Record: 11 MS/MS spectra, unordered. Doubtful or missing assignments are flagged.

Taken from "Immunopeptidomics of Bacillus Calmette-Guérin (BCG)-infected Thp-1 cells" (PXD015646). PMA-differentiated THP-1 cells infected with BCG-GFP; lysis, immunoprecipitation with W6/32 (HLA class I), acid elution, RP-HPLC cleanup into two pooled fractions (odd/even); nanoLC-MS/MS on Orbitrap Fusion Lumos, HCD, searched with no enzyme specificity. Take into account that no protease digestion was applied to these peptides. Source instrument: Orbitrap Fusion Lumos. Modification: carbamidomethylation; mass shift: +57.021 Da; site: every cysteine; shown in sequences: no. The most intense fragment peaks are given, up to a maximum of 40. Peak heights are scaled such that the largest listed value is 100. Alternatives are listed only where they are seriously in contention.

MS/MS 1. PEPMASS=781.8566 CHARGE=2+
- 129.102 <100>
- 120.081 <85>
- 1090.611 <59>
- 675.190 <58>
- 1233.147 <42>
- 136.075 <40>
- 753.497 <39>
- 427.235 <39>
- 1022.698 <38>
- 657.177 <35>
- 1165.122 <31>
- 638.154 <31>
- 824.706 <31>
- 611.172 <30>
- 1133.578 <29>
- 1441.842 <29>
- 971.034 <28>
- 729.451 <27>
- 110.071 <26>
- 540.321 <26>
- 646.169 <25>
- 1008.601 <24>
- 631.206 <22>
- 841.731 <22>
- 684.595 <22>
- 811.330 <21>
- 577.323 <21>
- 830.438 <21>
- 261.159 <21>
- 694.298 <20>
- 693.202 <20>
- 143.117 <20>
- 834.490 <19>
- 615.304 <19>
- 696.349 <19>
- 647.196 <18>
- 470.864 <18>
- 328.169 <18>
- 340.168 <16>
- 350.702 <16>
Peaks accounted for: no assignments
Possible sequences: no confident match

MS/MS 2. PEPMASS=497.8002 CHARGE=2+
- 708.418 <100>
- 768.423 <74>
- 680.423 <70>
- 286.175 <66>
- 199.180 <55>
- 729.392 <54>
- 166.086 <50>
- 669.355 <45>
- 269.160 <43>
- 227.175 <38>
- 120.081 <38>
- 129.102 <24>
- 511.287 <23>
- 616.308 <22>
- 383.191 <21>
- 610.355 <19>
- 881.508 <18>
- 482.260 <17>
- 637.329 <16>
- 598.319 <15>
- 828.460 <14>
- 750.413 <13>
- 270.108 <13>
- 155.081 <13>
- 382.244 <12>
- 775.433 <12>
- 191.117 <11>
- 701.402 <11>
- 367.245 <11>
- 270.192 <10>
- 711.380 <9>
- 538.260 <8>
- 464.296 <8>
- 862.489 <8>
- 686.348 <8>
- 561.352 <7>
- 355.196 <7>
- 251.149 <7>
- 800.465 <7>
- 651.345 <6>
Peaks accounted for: 199.180 = a2, 227.175 = b2, 251.149 = y2-H2O, 269.160 = y2, 382.244 = y3, 598.319 = y5, 651.345 = y6-H2O, 669.355 = y6, 750.413 = y7-H2O, 768.423 = y7, 881.508 = y8
Possible sequences: {"ILVATDIHL": "very high, 99%"}
Modified residues: none | Error: -0.0 ppm | Matched intensity: 33% | Bonds covered: 6 of 8 | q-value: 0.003 | Order not shown by the fragments: T5-D6, H8-L9

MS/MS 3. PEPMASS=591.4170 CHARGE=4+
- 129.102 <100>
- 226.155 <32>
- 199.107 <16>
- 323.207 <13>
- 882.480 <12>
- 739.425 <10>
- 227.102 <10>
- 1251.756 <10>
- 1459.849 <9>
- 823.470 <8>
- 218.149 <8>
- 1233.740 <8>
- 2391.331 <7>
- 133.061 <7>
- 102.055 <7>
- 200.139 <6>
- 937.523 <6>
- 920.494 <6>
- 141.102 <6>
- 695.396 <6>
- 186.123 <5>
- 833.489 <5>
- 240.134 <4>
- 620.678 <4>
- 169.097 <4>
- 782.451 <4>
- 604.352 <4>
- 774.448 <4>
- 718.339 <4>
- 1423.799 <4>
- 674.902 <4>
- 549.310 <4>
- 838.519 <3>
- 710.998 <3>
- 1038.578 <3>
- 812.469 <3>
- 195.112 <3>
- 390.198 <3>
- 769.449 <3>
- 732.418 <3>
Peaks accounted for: no assignments
Possible sequences: no confident match

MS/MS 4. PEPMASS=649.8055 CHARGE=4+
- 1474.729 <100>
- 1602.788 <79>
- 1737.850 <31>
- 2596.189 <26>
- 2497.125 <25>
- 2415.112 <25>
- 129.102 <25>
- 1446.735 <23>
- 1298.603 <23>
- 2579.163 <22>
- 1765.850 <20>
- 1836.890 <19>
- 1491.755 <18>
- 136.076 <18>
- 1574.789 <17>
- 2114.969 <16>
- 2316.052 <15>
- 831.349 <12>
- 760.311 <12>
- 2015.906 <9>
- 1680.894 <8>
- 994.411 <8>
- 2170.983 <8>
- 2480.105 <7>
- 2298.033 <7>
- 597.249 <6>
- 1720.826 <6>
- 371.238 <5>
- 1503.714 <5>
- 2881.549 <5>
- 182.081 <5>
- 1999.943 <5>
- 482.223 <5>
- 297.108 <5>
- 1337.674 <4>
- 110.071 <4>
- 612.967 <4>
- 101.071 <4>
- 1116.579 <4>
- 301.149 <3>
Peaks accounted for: 101.071 = immonium Q, 136.076 = immonium Y, 182.081 = y1, 297.108 = y2, 301.149 = internal DGK, 482.223 = y4, 597.249 = y5, 612.967 = b16(3+), 760.311 = y6, 831.349 = y7, 1298.603 = precursor(2+), 1737.850 = a15, 1765.850 = b15, 1836.890 = b16, 1999.943 = b17, 2114.969 = b18, 2415.112 = b21, 2596.189 = precursor
Possible sequences: {"ELGPDGRFLRGYEQFAYDGKDY": "high, 90%"}
Modified residues: none | Error: -3.9 ppm | Matched intensity: 37% | Bonds covered: 6 of 21 | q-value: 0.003 | Order not shown by the fragments: E1-F15, G19-K20

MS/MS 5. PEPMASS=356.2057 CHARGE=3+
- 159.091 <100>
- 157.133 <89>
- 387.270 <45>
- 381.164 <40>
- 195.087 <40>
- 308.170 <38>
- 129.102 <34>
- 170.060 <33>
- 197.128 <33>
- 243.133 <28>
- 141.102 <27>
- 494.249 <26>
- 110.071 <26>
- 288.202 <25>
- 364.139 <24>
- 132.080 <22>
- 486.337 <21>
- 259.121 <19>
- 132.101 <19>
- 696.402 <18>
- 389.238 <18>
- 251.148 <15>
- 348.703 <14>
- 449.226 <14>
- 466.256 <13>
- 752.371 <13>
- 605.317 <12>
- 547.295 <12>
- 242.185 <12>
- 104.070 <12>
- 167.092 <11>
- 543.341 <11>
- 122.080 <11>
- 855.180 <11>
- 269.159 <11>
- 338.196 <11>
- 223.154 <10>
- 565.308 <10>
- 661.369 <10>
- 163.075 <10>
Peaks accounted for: 110.071 = immonium H, 132.101 = y1, 157.133 = a2, 159.091 = immonium W, 243.133 = y2-H2O, 308.170 = internal GHL, 348.703 = y6(2+), 381.164 = internal WGH, 389.238 = y3, 494.249 = internal LWGH, 696.402 = y6
Possible sequences: {"ALWGHLKEL": "low, 55%"}

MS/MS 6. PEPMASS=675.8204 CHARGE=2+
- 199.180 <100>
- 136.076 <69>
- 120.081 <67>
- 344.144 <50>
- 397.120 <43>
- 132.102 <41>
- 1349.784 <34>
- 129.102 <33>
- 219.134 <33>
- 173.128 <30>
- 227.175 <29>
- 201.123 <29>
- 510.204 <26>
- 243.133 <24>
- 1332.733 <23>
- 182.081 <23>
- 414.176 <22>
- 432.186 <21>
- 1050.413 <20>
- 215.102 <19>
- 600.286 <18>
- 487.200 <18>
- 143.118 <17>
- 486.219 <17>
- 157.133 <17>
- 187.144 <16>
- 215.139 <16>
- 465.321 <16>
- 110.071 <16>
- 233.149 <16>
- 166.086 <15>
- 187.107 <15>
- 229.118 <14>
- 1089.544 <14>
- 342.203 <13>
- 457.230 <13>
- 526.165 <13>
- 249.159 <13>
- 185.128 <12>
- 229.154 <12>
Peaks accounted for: no assignments
Possible sequences: no peptide assigned

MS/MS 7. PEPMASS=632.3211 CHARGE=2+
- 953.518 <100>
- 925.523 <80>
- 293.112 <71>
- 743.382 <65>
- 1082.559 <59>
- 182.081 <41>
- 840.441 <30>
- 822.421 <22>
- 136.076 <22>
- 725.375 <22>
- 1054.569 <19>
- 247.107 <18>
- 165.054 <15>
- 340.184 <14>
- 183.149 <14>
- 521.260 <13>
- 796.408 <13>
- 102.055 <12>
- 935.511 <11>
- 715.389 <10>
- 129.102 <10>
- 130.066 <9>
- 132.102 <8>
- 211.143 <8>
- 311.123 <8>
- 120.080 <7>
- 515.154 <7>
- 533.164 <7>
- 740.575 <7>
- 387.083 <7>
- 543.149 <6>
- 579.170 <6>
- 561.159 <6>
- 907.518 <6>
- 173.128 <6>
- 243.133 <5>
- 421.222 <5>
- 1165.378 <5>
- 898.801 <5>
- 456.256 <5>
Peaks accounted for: 102.055 = a1, 136.076 = immonium Y, 182.081 = y1, 183.149 = internal PI-CO, 211.143 = internal PI, 243.133 = internal IE, 293.112 = y2-H2O, 311.123 = y2, 340.184 = internal PIE, 456.256 = b4, 521.260 = y4, 715.389 = a6, 725.375 = b6-H2O, 743.382 = b6, 822.421 = b7-H2O, 840.441 = b7, 925.523 = a8, 935.511 = b8-H2O, 953.518 = b8, 1054.569 = a9, 1082.559 = b9
Possible sequences: {"EGIRWTPIEY": "high, 95%"}
Modified residues: none | Error: -1.5 ppm | Matched intensity: 81% | Bonds covered: 5 of 9 | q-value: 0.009 | Order not shown by the fragments: E1-R4, W5-T6

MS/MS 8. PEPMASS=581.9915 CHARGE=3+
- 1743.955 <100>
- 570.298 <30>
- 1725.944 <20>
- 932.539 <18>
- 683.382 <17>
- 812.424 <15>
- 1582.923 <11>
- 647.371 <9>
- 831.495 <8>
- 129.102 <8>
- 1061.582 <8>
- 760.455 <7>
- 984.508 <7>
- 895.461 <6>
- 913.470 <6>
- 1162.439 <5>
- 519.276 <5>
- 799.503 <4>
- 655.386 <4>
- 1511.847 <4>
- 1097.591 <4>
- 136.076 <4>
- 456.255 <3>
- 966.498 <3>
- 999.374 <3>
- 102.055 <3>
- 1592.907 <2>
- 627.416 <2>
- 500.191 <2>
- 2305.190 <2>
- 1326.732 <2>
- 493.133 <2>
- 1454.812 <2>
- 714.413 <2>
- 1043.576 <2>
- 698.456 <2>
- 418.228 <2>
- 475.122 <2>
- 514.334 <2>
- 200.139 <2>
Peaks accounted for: no assignments
Possible sequences: unidentified

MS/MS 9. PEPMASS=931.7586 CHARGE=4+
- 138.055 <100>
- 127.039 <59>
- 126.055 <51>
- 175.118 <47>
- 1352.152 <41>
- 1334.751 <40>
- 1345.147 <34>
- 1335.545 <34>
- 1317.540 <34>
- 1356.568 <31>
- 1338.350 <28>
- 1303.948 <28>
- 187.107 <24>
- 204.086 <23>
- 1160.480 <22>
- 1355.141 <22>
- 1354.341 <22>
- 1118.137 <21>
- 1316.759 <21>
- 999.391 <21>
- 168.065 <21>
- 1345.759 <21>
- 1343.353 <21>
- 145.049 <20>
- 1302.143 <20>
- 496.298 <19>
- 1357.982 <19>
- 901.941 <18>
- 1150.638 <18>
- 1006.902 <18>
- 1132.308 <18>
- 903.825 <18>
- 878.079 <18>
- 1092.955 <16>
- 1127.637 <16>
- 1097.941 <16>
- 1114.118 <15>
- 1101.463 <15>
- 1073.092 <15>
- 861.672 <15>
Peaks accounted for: no assignments
Possible sequences: unidentified

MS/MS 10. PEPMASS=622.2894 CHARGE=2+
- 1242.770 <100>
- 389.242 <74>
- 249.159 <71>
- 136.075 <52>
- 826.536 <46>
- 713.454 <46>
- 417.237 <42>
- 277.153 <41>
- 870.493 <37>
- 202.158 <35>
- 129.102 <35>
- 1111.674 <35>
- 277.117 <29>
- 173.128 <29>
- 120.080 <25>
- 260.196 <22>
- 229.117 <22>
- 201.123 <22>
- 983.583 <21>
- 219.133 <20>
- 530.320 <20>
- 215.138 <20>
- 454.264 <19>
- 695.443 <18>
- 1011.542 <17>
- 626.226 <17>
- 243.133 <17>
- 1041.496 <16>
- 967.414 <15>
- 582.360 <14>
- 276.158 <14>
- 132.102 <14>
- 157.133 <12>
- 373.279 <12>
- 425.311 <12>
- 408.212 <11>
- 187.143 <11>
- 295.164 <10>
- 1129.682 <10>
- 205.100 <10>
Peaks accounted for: no assignments
Possible sequences: no peptide assigned

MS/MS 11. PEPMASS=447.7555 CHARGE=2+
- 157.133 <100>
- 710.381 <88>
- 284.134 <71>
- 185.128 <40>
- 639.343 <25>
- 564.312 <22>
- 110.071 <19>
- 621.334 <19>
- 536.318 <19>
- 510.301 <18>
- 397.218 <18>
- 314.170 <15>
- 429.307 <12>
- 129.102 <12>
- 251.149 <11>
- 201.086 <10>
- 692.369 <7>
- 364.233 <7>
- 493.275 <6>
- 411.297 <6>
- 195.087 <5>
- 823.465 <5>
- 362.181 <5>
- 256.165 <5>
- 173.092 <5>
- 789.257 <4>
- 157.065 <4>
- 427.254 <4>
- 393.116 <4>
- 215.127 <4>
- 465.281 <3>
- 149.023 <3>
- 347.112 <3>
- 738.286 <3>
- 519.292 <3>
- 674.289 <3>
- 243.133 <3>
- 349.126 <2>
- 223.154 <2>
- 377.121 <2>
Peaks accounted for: no assignments
Possible sequences: unidentified